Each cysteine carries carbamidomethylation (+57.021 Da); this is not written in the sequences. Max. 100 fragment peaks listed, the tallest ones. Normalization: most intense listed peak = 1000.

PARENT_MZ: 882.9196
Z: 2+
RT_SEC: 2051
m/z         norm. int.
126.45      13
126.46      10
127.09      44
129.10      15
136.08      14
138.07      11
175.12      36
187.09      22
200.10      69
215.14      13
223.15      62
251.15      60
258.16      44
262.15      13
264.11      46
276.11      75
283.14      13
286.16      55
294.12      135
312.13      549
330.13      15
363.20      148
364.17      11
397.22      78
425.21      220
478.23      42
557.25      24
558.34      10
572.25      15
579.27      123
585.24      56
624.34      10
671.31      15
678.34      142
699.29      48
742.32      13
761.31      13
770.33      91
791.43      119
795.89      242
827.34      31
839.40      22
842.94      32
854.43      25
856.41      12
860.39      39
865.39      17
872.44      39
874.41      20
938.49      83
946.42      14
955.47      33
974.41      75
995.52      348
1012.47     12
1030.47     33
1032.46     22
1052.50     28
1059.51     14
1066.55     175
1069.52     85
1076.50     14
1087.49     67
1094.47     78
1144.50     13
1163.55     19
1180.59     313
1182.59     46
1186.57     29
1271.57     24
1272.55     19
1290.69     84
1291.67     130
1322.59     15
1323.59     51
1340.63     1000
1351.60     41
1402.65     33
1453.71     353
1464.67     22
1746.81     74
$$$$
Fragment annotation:
mz,ion
175.12,y1
223.15,internal HI-CO
251.15,internal HI
262.15,y2
294.12,b3-H2O
312.13,b3
363.20,y3
397.22,a4
425.21,b4
478.23,y4
557.25,a5
579.27,y5
585.24,b5
678.34,y6
699.29,b6
770.33,b7
791.43,y7
795.89,y14^2
827.34,b8
839.40,y15^2
874.41,precursor-NH3^2
938.49,y8
946.42,a9
974.41,b9
995.52,y9
1066.55,y10
1087.49,b10
1163.55,y11-NH3
1180.59,y11
1186.57,b11
1322.59,y12-H2O
1323.59,y12-NH3
1340.63,y12
1402.65,b13
1453.71,y13
First choice: SSHICNAGFIVTDTSR (0.99)
Modifications: only the fixed ones | Precursor mass error: -0.8 ppm | Intensity explained: 77% | Cleavages seen: 15 of 15 | From protein: N-acetyltransferase domain-containing protein (SMACR_06064, A0A8S8ZG32) | Position in protein: 139-154 | Organism: Sordaria macrospora | Residues the ladder does not order: none

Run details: The sample was sourced from Sordaria macrospora. enzyme=trypsin.